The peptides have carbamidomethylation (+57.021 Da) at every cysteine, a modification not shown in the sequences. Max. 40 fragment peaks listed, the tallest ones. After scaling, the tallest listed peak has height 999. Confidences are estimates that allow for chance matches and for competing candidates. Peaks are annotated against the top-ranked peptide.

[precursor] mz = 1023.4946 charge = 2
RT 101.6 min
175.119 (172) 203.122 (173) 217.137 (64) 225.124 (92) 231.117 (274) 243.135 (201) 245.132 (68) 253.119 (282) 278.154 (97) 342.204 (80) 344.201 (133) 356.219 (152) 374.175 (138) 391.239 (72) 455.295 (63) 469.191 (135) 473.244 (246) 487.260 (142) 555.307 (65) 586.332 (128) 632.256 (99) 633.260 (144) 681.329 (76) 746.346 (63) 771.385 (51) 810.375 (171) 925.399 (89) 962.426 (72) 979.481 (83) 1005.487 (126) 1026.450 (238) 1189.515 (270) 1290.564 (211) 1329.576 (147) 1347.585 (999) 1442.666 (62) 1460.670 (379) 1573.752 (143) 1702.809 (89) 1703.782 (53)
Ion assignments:
- y(1), 175.119
- y(6), 681.329
- y(7), 810.375
- y(8), 925.399
- y(9), 1026.450
- y(10), 1189.515
- y(11), 1290.564
- y(12), 1347.585
- y(13), 1460.670
- y(14), 1573.752
- y(15), 1702.809
- b(2), 231.117
- b(3), 344.201
- b(4), 473.244
- b(5), 586.332
- y(12)-H2O, 1329.576
- y(13)-H2O, 1442.666
- a(2), 203.122
- MI-CO internal, 217.137
- IE-H2O internal, 225.124
- IE internal, 243.135
- MI internal, 245.132
- IEL internal, 356.219
- MIE internal, 374.175
- MIEL internal, 487.260
Best match: VMIELLGTYTDENASYAR
How sure: 99%
Modified residues: none
Elemental formula: C89H140N22O31S
Calculated mass: 2044.9776 Da
Bond coverage: 12 of 17
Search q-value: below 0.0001
Precursor neutral mass: 2044.975 Da
Residues the ladder does not order: V1-M2, N13-A17

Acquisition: Species of origin: Bombyx mori. Digestion enzyme: trypsin. Instrument and fragmentation method: Orbitrap Exploris 480, HCD.